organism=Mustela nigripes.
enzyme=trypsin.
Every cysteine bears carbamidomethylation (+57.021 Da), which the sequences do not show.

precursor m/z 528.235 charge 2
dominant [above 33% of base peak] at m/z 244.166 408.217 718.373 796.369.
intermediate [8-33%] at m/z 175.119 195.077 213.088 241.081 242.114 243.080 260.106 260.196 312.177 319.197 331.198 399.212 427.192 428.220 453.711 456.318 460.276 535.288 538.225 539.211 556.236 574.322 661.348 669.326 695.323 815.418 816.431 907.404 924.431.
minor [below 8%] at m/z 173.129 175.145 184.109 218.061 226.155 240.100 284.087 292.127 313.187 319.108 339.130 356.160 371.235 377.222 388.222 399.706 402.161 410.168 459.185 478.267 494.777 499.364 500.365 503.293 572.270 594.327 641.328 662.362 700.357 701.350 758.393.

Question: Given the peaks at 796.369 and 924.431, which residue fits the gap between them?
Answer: Here the gap is 128.062, a match for glutamine (Q) with its residue mass of 128.059.

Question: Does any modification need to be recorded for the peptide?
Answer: Modifications to report: none.

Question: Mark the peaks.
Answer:
- y2-H2O, 226.155
- b2-NH3, 243.080
- y2, 244.166
- b2, 260.106
- y3-H2O, 313.187
- internal TCG, 319.108
- y3, 331.198
- y8-H2O 2+, 453.711
- y4, 478.267
- y5, 535.288
- y6, 695.323
- y7, 796.369
- y8-NH3, 907.404
- y8, 924.431

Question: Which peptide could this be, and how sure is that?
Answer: MQTCGFSPK
Probability: 99%